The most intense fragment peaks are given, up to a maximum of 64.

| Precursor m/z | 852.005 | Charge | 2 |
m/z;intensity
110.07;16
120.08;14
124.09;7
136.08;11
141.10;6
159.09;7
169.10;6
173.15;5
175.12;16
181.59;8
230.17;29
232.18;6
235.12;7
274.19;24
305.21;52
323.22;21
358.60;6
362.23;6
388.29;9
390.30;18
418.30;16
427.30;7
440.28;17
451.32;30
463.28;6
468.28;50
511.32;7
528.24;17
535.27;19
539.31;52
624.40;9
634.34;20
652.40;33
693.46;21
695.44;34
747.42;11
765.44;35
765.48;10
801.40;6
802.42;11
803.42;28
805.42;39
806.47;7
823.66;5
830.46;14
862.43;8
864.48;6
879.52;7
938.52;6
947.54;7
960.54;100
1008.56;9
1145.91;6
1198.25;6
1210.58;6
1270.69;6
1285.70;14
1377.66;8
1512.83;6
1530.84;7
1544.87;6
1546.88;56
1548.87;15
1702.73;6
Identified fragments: y1 +K[TMTpro] at 451.32, y3 +PF at 695.44, y5 +NE at 938.52, b1 +[TMTpro]-Y at 468.28, b2 +A at 539.31, b3 +I at 652.40, b4 +L at 765.48, b5 +N at 879.52, b6 +E at 1008.56, y4-H2O at 806.47, a1 at 440.28, a2 at 511.32, a3 at 624.40, imm(F) at 120.08, imm(Y) at 136.08, whole tag at 305.21
Best match: [TMTpro]-YAILNEPFK[TMTpro] (confidence 99%)
Modified residues: a TMTpro tag on the N-terminus and a TMTpro tag on K9; Chemical formula: C69[13C]14H129N13[15N]4O20; Theoretical neutral mass: 1701.9951 Da; Cleavages seen: 7 of 8; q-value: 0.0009; Protein's organism: Mus musculus; Neutral mass: 1701.995 Da; Residues whose order the peaks leave open: P7-F8

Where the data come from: The sample derives from Mus musculus. Conditions of this sample: material: chondrocytes; extract: total protein (unenriched); fraction: 02. Enzyme: trypsin. The experiment used Orbitrap Fusion Lumos as its mass spectrometer.